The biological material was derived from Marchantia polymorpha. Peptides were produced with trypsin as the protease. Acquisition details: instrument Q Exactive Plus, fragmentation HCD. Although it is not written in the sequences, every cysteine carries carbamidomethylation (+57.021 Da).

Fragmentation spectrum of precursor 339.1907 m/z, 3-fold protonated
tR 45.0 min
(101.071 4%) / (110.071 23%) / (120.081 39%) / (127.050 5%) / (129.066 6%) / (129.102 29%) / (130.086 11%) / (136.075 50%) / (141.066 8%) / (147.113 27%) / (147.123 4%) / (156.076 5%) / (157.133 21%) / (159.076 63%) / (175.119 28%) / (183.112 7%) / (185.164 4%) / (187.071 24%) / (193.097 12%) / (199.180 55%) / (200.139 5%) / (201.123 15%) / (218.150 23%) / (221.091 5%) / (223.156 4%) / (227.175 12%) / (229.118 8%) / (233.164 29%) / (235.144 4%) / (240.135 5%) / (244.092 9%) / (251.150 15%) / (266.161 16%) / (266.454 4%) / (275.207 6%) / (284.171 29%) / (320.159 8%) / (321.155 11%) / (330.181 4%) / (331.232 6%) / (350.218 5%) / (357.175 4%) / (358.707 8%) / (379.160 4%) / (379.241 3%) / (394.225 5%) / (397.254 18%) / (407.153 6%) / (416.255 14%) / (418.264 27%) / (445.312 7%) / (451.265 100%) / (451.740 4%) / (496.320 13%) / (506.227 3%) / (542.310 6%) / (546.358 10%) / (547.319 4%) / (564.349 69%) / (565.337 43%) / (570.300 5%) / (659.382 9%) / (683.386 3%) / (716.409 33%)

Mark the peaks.
147.113 -> y1, 284.171 -> y2, 397.254 -> y3, 496.320 -> y4, 659.382 -> y5, 716.409 -> y6, 358.707 -> y6²⁺, 394.225 -> y7²⁺, 451.740 -> y8²⁺, 229.118 -> b2, 357.175 -> b4, 129.102 -> y1-H2O, 130.086 -> y1-NH3, 266.161 -> y2-H2O, 379.241 -> y3-H2O, 201.123 -> a2, 244.092 -> internal DAG, 320.159 -> internal GYV, 350.218 -> internal VLH, 407.153 -> internal DAGY, 110.071 -> Imm-H, 136.075 -> Imm-Y

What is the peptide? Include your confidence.
IDAGYVLHK
Match confidence: almost certain, 99%